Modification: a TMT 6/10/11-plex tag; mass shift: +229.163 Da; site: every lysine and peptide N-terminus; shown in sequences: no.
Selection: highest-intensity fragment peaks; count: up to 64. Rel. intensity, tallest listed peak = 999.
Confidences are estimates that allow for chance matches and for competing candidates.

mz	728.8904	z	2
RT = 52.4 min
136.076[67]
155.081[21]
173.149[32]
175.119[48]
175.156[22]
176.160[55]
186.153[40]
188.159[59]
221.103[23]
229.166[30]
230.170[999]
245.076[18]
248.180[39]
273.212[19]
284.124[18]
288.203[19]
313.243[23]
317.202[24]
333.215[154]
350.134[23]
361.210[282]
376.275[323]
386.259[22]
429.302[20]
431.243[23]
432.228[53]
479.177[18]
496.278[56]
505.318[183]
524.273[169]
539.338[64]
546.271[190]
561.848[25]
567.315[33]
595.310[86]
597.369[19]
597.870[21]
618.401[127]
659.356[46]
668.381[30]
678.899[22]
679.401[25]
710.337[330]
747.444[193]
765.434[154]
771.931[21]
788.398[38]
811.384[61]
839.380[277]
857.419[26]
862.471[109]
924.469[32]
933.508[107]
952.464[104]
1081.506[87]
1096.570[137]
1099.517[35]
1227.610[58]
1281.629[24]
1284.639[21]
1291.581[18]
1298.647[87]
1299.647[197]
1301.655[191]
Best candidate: MYADEIEK (prob. 99%)
Elemental formula: C59[13C]8H107N11[15N]2O20S; Calculated mass: 1455.7685 Da; Error: -1.6 ppm; Explained intensity: 68%; Bonds covered: 7 of 7; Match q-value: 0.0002; Protein: Very long-chain-fatty-acid--CoA ligase bubblegum (bgm, Q9V3S9); Taxon: Drosophila melanogaster; Residues whose order the peaks leave open: none
Fragment ions: {"cleaved tag": 230.170, "b4+": 710.337, "y1+": 376.275, "b1+": 361.210, "b5+": 839.380, "y4+": 747.444, "y2+": 505.318, "b2+": 524.273, "a1+": 333.215, "y7+": 1096.570, "y3+": 618.401, "y5+": 862.471, "y6+": 933.508, "b6+": 952.464, "b7+": 1081.506, "b3+": 595.310, "Y immonium": 136.076, "a5+": 811.384, "a2+": 496.278, "a3+": 567.315, "a6+": 924.469, "int(YAD)": 350.134, "int(DE)": 245.076, "int(YADE)": 479.177}

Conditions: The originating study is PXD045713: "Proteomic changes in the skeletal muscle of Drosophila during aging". The sample originates from Drosophila melanogaster. Recorded for this sample: run type: fraction series; strain: w1118; material: thorax (skeletal muscle), male; mixed conditions: age 1 week and 8 weeks; fraction: 10. Protease used: trypsin. Acquired on Orbitrap Fusion with HCD.